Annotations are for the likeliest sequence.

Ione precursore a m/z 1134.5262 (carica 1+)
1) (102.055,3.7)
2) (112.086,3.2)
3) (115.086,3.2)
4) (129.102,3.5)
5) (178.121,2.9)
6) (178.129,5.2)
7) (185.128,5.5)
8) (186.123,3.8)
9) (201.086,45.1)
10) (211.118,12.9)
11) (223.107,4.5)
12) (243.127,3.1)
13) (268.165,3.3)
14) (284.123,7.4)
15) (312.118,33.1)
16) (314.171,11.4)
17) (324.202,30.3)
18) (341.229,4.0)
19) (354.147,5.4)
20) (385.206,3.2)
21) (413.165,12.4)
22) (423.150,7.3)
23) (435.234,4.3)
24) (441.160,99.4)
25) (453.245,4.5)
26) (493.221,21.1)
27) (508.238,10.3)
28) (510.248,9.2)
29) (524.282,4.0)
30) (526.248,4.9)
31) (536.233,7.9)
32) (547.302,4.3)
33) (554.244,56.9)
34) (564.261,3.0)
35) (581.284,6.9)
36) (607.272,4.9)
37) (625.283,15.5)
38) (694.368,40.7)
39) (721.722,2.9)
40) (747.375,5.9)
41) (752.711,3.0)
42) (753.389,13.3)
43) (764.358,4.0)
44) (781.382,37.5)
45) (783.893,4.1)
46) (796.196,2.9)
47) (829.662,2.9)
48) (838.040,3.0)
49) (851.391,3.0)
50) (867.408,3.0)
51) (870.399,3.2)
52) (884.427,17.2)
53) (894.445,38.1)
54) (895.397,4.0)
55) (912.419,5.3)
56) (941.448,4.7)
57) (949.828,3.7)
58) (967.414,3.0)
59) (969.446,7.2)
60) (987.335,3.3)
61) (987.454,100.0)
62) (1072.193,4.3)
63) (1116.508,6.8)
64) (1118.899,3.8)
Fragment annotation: 223.11: y2, 354.15: y3, 510.25: y4, 581.28: y5, 694.37: y6, 894.45: y8, 312.12: b3, 441.16: b4, 554.24: b5, 625.28: b6, 781.38: b7, 912.42: b8, 969.45: b9, 564.26: y5-17, 536.23: b5-18, 607.27: b6-18, 764.36: b7-17, 895.40: b8-17, 284.12: a3, 413.17: a4, 526.25: a5, 753.39: a7, 884.43: a8, 941.45: a9, 1116.51: precursor-18, 185.13: int(LA), 201.09: int(EA), 314.17: int(AEL), 341.23: int(LAR), 385.21: int(AELA), 102.06: imm. E, 112.09: imm. R-17
Putative peptide: [Gln->pyro-Glu]-QEAELARMGF 99%
Modifications: cyclisation to pyroglutamate on the N-terminus | Formula: C49H75N13O16S | Error: +1.2 ppm | Share of listed intensity explained: 66% | Cleavages seen: 8 of 9 | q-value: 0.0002 | Observed mass: 1133.519 Da

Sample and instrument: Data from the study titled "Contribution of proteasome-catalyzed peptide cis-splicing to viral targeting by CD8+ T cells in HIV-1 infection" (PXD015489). This sample is of Homo sapiens origin. Experimental condition: strain: C8166; material: T cell line cells; treatment: uninfected; extract: HLA class I-bound peptides (W6/32 immunoprecipitation). Take into account that no protease digestion was applied to these peptides. MS used: Orbitrap Fusion Lumos.